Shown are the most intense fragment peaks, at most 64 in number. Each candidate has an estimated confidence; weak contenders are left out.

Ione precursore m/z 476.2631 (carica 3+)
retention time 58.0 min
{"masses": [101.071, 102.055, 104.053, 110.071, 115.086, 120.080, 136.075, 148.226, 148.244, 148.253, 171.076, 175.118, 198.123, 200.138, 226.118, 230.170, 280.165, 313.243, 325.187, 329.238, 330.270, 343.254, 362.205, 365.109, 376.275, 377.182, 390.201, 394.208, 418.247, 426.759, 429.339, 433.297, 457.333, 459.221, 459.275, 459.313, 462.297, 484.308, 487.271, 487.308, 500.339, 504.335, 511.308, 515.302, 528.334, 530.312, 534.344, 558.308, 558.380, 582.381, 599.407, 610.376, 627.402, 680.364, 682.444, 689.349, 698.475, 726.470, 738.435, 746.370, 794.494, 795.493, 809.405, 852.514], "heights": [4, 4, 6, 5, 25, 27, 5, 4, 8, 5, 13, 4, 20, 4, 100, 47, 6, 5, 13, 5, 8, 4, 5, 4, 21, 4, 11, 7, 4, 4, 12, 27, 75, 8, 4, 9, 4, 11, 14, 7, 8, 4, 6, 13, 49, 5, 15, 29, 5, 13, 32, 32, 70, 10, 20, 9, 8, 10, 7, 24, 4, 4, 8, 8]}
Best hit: [+229.1629]-EGAAMGFTGK[+229.1629]
Match probability: 99%
Next best: n/a
Elemental formula: C57[13C]8H105N13[15N]2O18S
Bonds covered: 7 of 9
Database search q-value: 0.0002
Protein: Citramalyl-CoA lyase (CLYBL, A0ABI7WN51)
Species: Felis catus
Precursor neutral mass: 1425.767 Da
Residues the ladder does not order: E1-A3
Annotated peaks: 376.275 -> y1+, 433.297 -> y2+, 534.344 -> y3+, 738.435 -> y5+, 487.271 -> b3+, 558.308 -> b4+, 689.349 -> b5+, 746.370 -> b6+, 459.275 -> a3+, 530.312 -> a4+, 102.055 -> immonium E, 104.053 -> immonium M, 120.080 -> immonium F, 230.170 -> cleaved tag

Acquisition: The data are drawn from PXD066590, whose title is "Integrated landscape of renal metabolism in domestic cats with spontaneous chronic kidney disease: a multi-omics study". Organism(s): Felis catus. Recorded for this sample: material: kidney cortex. Enzyme used for proteolysis: trypsin. Instrument = Orbitrap Fusion Lumos.